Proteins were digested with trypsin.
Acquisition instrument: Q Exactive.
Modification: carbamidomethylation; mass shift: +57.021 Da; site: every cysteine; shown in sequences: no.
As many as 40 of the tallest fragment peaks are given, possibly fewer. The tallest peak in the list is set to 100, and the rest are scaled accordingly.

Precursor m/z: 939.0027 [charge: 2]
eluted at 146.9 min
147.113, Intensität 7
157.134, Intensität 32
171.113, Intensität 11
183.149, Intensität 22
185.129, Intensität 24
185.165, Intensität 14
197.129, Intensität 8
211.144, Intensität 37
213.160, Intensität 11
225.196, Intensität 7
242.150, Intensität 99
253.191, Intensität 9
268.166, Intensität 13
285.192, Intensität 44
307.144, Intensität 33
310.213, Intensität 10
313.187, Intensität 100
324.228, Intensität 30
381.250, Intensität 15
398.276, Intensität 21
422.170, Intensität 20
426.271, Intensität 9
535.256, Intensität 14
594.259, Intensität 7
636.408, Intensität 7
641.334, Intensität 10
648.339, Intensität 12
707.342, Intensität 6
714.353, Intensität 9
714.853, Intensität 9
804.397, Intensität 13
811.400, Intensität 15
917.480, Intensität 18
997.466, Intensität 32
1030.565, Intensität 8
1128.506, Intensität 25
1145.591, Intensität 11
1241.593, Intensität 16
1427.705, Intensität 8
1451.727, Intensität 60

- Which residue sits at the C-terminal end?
  Lysine, written K.

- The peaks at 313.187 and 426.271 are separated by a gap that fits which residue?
  Gap: 113.084 | Match: leucine or isoleucine (L/I) | Residue mass: 113.084

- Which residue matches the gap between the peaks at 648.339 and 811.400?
  The difference is 163.061, which corresponds to tyrosine (Y), residue mass 163.063.

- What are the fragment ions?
  b4 (313.187) | b3 (242.150) | y12 (1451.727) | a4 (285.192) | internal LP (211.144) | y2 (307.144) | a2 (157.134) | y8 (997.466) | internal LPL (324.228) | y9 (1128.506) | b2 (185.129) | internal LP-28 (183.149) | a5 (398.276) | y3 (422.170) | y10 (1241.593) | y6 (811.400) | y4 (535.256) | y5 (648.339) | internal IG (171.113) | internal PLLMGE (641.334) | b5 (426.271) | b7 (636.408) | y1 (147.113)

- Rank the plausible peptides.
  * AIGALPLLMGEYLIDCK (confidence 99%)

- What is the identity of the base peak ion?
  Ion b4 is the peak at m/z 313.187: the first 4 residues (AIGA), charge 1+.

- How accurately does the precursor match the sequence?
  The expected m/z is 938.9992, making the error +3.7 ppm.

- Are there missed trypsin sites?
  Missed cleavages: none.